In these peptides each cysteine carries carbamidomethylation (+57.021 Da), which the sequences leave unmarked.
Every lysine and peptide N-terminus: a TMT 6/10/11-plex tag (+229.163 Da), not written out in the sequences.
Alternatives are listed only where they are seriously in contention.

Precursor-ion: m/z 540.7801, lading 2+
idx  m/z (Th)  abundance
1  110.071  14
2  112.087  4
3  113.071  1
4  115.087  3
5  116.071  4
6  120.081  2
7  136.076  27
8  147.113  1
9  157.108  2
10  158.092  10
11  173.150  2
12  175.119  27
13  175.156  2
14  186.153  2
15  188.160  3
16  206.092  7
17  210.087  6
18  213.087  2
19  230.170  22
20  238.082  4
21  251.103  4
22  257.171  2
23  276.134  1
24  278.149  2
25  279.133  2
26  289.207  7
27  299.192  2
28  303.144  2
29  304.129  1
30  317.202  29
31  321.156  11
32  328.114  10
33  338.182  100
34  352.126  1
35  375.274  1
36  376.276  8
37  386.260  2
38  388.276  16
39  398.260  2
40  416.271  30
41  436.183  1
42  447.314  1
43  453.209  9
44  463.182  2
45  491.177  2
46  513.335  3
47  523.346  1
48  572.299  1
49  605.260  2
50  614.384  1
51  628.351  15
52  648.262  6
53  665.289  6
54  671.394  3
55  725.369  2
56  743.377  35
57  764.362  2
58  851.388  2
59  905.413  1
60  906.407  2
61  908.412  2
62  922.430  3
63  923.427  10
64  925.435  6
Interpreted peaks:
  175.119 y1
  338.182 y2
  453.209 y3
  665.289 y5
  764.362 y6
  317.202 b1
  416.271 b2
  628.351 b4
  743.377 b5
  157.108 y1-H2O
  158.092 y1-NH3
  321.156 y2-NH3
  436.183 y3-NH3
  648.262 y5-NH3
  398.260 b2-H2O
  725.369 b5-H2O
  289.207 a1
  388.276 a2
  213.087 PD internal
  328.114 PDD internal
  491.177 PDDY internal
  112.087 imm(R-NH3)
  136.076 imm(Y)
  230.170 tag ion
Shortlist:
  SVPDDYR	98%
PTMs: only the fixed ones
Calculated mass: 1079.5450 Da
Mass error: +0.6 ppm
Share of listed intensity explained: 76%
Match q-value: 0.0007
Source protein: Lethal(2) giant larvae protein homolog 1 (LLGL1, Q15334)
Residues: 184-190

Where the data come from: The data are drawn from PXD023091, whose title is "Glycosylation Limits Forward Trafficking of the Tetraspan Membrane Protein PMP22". Species: Homo sapiens. The study asks how N-glycosylation and ER quality control factors limit plasma membrane trafficking of PMP22 and its Charcot-Marie-Tooth disease variants. Myc-tagged wild type, glycosylation-deficient N41Q and unstable L16P PMP22 were expressed in HEK293 cells and co-immunoprecipitated with anti-myc beads; interacting proteins were quantified by TMT 6-plex against mock (untagged) controls. The sample: strain: HEK293; material: cell lysate; treatment: anti-myc co-immunoprecipitation (PMP22 bait); extract: anti-myc immunoprecipitate; method: TMT 6-plex, MudPIT LC-MS/MS. Digestion protease: trypsin. The experiment used HCD for fragmentation.